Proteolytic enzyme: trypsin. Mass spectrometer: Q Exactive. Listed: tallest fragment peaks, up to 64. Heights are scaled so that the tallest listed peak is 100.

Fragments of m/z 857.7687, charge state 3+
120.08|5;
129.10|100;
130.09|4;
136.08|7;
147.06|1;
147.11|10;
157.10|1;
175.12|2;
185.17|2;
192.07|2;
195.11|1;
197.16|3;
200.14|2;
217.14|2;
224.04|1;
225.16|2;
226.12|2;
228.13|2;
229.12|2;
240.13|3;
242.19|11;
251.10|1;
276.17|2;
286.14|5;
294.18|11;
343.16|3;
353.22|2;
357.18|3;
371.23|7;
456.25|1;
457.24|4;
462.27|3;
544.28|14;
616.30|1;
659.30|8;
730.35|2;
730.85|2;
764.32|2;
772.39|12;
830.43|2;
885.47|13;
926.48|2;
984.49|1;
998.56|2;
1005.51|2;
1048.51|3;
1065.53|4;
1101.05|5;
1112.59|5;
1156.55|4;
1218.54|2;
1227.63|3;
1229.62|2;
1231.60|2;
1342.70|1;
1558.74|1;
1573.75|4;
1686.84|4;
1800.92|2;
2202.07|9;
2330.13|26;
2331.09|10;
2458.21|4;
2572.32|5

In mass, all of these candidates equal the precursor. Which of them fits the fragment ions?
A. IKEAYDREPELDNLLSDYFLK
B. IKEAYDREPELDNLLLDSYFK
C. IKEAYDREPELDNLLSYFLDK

The answer is B. Matched b and y ion counts: 21 for A, 24 for B and 20 for C.

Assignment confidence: 0.99
Peak annotations: 120.08 imm(F), 129.10 y1-H2O, 130.09 y1-NH3, 136.08 imm(Y), 147.11 y1, 200.14 internal NL-CO, 225.16 b2-NH3, 228.13 internal NL, 229.12 internal LD, 242.19 b2, 251.10 internal SY, 276.17 y2-H2O, 294.18 y2, 343.16 internal LDN, 353.22 b3-H2O, 371.23 b3, 456.25 internal LDNL, 457.24 y3, 544.28 y4, 616.30 b10++, 659.30 y5, 730.35 b12++, 772.39 y6, 885.47 y7, 926.48 y15++, 998.56 y8, 1005.51 b8, 1065.53 y17++, 1101.05 y18++, 1112.59 y9, 1156.55 y19-H2O++, 1227.63 y10, 1229.62 y20++, 1231.60 b10, 1573.75 b13, 1686.84 b14, 2330.13 y19, 2458.21 y20